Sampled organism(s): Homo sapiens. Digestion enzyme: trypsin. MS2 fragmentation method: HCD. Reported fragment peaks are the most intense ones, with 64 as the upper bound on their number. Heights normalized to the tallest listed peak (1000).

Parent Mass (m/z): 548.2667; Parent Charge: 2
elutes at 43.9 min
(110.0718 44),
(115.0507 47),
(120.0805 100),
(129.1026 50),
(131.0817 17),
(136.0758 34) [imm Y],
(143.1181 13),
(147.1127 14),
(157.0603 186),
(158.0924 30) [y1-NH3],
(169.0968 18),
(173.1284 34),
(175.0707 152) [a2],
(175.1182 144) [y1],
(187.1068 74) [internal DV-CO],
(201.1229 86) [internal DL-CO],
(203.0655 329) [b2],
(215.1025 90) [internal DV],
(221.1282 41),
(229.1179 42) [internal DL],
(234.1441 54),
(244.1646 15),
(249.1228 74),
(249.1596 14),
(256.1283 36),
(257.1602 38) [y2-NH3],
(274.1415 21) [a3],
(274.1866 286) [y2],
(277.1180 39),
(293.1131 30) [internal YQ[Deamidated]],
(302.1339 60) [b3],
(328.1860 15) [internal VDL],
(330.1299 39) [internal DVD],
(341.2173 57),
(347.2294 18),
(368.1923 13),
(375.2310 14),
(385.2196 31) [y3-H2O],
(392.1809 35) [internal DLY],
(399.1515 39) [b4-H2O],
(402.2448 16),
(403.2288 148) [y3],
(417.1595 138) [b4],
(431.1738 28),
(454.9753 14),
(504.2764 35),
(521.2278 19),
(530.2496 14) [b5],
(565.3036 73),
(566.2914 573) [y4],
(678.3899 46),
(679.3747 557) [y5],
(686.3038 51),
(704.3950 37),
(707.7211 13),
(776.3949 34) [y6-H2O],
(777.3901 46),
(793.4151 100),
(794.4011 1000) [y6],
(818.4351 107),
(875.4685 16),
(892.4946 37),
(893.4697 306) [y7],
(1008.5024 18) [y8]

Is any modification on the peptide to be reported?
Yes. To be listed: deamidation on Q7.

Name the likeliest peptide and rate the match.
SDVDLYQ[Deamidated]VR
Confidence: very strong, 99%